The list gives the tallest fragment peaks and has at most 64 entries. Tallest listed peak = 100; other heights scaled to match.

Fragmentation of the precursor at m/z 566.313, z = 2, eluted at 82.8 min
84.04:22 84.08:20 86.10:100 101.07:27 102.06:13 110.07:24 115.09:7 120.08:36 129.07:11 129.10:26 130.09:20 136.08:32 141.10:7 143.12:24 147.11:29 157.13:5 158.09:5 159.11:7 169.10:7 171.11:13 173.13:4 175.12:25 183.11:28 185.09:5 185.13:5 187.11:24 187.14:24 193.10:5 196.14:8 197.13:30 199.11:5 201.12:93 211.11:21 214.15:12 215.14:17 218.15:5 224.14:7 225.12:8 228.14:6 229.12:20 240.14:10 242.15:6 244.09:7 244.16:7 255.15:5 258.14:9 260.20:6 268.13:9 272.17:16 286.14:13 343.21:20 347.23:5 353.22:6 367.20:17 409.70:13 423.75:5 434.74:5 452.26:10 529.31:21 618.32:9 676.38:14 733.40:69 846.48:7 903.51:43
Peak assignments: y1 (175.12), y2 (272.17), y3 (343.21), y4 (529.31), y5 (676.38), y6 (733.40), y6^2+ (367.20), y7 (846.48), y7^2+ (423.75), y8 (903.51), y8^2+ (452.26), b2 (229.12), b3 (286.14), y1-NH3 (158.09), y2-NH3 (255.15), b2-H2O (211.11), b3-H2O (268.13), a1 (102.06), a2 (201.12), a3 (258.14), int. AP-CO (141.10), int. GL-CO (143.12), int. AP (169.10), int. GL (171.11), int. GLG (228.14), imm E-H2O (84.04), imm L/I (86.10), imm F (120.08)
Sequences that fit:
  EVGLGFK(+58.01)APR	75%
Precursor neutral mass: 1130.611 Da

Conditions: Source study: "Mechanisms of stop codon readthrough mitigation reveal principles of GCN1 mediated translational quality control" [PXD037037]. The study's record names Caenorhabditis elegans and Homo sapiens. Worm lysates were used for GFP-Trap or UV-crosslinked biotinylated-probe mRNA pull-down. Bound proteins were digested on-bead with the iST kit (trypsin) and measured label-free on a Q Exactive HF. The protein sample was treated with trypsin for digestion. The spectra come from Q Exactive HF, and fragmentation was by HCD.